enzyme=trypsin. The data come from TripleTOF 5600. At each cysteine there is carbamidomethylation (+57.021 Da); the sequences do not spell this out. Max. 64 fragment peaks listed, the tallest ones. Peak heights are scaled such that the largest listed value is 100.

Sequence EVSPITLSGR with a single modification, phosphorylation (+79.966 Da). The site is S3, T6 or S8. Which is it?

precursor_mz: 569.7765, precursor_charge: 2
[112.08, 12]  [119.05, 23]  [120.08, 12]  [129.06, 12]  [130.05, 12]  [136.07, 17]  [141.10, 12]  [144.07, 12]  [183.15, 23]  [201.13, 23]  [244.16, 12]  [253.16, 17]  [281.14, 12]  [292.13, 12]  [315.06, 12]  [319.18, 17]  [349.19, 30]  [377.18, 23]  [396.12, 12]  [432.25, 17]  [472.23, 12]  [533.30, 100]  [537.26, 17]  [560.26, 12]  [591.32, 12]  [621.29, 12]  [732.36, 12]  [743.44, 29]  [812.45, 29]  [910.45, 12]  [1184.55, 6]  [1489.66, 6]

The modification must be on S3, not on T6, to fit b3 at 396.12, y5 at 533.30 and y7 at 743.44. What is seen for y3 at 319.18, y5 at 533.30 and y7 at 743.44 fits S3 and does not fit S8. The modified residue is S3: EVS[+79.9663]PITLSGR.

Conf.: 0.99
Identified fragments: [(319.18, "y3"), (396.12, "b3"), (432.25, "y4"), (533.30, "y5"), (743.44, "y7"), (812.45, "y8-H3PO4"), (910.45, "y8")]